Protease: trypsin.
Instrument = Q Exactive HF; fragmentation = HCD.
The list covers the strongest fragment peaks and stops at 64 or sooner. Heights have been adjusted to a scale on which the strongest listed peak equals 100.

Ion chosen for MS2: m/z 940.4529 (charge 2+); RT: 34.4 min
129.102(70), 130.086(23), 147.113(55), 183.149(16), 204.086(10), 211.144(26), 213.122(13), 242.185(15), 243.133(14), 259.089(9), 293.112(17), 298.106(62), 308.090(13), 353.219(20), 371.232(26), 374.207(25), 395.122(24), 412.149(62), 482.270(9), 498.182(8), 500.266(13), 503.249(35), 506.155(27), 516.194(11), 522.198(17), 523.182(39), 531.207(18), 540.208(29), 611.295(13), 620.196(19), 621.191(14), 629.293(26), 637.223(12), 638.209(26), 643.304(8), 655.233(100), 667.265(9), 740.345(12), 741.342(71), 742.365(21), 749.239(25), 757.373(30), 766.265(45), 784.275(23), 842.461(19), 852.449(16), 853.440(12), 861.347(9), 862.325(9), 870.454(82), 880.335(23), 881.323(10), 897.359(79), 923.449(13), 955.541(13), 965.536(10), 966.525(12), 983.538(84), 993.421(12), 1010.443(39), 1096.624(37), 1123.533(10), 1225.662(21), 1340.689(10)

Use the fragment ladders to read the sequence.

For precursor m/z 940.4529 and charge 2+: neutral mass 1878.891 Da.

For the y series, read from the C-terminus and start from water plus a proton (19.018):
y1 147.113: +128.095 = K
y2 298.106: +150.993 = C(+47.98)
y3 412.149: +114.043 = N
y4 540.208: +128.059 = Q
y5 655.233: +115.025 = D
y6 784.275: +129.042 = E
y7 897.359: +113.084 = L/I
y8 1010.443: +113.084 = L/I
y9 1123.533: +113.090 = L/I
Delta mass, final y ion to intact peptide (MH+): 756.37 = a gap, left open

The b ions, taken from the N-terminus, build up from a proton (1.007):
b2 242.185: +241.178 = a gap that could be K + L/I
b3 371.232: +129.047 = E
b4 500.266: +129.034 = E
b6 757.373: +257.107 = a gap that could be A + W, or E + Q
b7 870.454: +113.081 = L/I
b8 983.538: +113.084 = L/I
b9 1096.624: +113.086 = L/I
b10 1225.662: +129.038 = E
b11 1340.689: +115.027 = D

Putting the steps together: [241.178]EE[257.107]LLLEDQNC(+47.98)K. This is not a full sequence. Any L could be I.

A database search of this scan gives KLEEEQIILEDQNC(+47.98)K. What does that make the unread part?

KL accounts for the 241.178 gap (calc. 241.179).
EQ accounts for the 257.107 gap (calc. 257.101).
Peptide mass: 1878.888 Da (calculated).

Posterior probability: 90%
Marked peaks:
129.102 y1-H2O
130.086 y1-NH3
147.113 y1
242.185 b2
243.133 int. LE
259.089 int. EE
298.106 y2
353.219 b3-H2O
371.232 b3
395.122 y3-NH3
412.149 y3
500.266 b4
516.194 int. EEEQ
522.198 y4-H2O
523.182 y4-NH3
540.208 y4
611.295 b5-H2O
637.223 y5-H2O
638.209 y5-NH3
655.233 y5
740.345 b6-NH3
757.373 b6
766.265 y6-H2O
784.275 y6
842.461 a7
852.449 b7-H2O
870.454 b7
880.335 y7-NH3
897.359 y7
955.541 a8
965.536 b8-H2O
983.538 b8
993.421 y8-NH3
1010.443 y8
1096.624 b9
1123.533 y9
1225.662 b10
1340.689 b11